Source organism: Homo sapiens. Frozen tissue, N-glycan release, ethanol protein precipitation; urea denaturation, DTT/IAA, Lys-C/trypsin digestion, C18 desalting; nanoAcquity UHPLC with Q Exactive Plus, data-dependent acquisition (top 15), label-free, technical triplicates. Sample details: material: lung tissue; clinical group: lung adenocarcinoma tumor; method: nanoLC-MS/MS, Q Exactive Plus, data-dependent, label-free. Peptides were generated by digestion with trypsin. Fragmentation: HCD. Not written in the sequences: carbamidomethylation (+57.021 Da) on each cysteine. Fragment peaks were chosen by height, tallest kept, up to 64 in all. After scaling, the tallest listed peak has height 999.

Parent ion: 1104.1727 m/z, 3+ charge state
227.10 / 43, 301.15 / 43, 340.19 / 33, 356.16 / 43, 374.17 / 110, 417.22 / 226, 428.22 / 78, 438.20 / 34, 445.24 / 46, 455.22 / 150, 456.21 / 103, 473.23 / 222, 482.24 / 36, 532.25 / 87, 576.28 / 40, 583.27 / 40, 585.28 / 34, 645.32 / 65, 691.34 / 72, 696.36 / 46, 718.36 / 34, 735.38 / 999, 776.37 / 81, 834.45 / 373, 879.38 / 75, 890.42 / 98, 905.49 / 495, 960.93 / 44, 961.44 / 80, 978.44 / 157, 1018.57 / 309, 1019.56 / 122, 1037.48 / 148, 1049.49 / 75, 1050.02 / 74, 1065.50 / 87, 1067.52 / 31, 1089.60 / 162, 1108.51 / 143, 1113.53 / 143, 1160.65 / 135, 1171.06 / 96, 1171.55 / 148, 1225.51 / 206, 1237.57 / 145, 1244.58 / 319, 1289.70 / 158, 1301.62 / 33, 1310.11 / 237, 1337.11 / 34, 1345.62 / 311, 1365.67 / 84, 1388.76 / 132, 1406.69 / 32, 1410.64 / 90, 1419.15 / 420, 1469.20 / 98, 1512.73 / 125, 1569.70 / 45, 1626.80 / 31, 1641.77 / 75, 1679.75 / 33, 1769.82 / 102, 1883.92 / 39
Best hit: ATSNVFAMFDQSQIQEFKEAFNMIDQNR via the M+1 peak
How sure: probable
Modified residues: none
Chemical formula: C144H217N39O47S2
Calculated mass: 3308.5230 Da
Intensity explained: 46%
Backbone bonds with an ion: 20 of 27
Residues whose order the peaks leave open: A1-N4, S12-I14, Q26-R28
Peaks accounted for: {"y3": 417.22, "y4": 532.25, "y5": 645.32, "y6": 776.37, "y7": 890.42, "y8": 1037.48, "y9": 1108.51, "y10": 1237.57, "y11": 1365.67, "y12": 1512.73, "y13": 1641.77, "y14": 1769.82, "y17 2+": 1049.49, "y18 2+": 1113.53, "y19 2+": 1171.06, "y20 2+": 1244.58, "y21 2+": 1310.11, "y22 2+": 1345.62, "y23 2+": 1419.15, "b4": 374.17, "b5": 473.23, "b7": 691.34, "y22-NH3 2+": 1337.11, "y23-NH3 2+": 1410.64, "b4-H2O": 356.16, "b5-H2O": 455.22, "b5-NH3": 456.21, "a5": 445.24, "int SNV": 301.15}